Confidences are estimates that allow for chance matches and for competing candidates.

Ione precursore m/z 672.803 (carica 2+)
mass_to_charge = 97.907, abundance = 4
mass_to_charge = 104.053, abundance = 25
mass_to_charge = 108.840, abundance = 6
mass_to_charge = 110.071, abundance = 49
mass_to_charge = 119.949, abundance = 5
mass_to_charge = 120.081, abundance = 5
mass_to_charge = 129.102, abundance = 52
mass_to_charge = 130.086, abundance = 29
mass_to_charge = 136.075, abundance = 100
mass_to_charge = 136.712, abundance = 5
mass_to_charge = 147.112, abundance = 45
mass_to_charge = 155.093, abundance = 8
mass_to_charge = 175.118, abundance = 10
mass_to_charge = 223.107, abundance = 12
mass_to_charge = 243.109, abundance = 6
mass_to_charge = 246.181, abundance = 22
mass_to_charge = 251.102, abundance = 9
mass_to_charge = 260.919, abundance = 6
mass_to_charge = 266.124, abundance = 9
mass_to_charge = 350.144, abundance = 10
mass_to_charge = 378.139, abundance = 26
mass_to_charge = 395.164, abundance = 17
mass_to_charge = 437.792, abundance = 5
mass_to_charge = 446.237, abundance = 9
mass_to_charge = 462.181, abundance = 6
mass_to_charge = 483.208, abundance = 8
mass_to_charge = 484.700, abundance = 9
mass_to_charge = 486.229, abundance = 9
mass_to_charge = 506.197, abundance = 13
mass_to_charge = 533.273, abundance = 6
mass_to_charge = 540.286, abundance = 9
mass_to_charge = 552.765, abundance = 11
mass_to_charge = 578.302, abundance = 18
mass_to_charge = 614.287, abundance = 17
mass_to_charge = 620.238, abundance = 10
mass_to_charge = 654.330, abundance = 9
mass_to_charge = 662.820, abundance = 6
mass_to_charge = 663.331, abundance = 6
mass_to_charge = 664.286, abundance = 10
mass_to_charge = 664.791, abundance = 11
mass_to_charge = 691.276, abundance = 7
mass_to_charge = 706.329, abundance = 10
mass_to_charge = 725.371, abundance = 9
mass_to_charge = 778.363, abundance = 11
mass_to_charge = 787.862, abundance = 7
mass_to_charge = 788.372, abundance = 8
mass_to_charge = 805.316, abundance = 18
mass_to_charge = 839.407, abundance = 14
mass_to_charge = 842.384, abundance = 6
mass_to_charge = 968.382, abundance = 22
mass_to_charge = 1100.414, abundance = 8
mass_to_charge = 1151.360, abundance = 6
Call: [Gln->pyro-Glu]-QEHQNANYMVK (0.99)
Modified residues: cyclisation to pyroglutamate on the N-terminus
Share of listed intensity explained: 71%
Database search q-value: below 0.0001
Protein: non-specific serine/threonine protein kinase (LOC103509632, A0A1S3D1R4)
Position in protein: 700-710
Precursor neutral mass: 1343.591 Da
Order not shown by the fragments: Q1-E2
Fragment ions:
M immonium	104.053
H immonium	110.071
y1-H2O	129.102
y1-NH3	130.086
Y immonium	136.075
y1	147.112
int. QN	243.109
y2	246.181
int. HQ	266.124
a3	350.144
b3	378.139
int. EHQ	395.164
b8²⁺	484.700
b4	506.197
y4	540.286
y9²⁺	552.765
b5	620.238
y5	654.330
prec-NH3²⁺	664.286
prec-NH3²⁺ isotope	664.791
b6	691.276
y6	725.371
b7	805.316
y7	839.407
b8	968.382

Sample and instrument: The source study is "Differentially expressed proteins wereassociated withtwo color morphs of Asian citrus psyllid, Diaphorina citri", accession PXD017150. Sample origin: Diaphorina citri. Digestion: trypsin. Spectra from Q Exactive.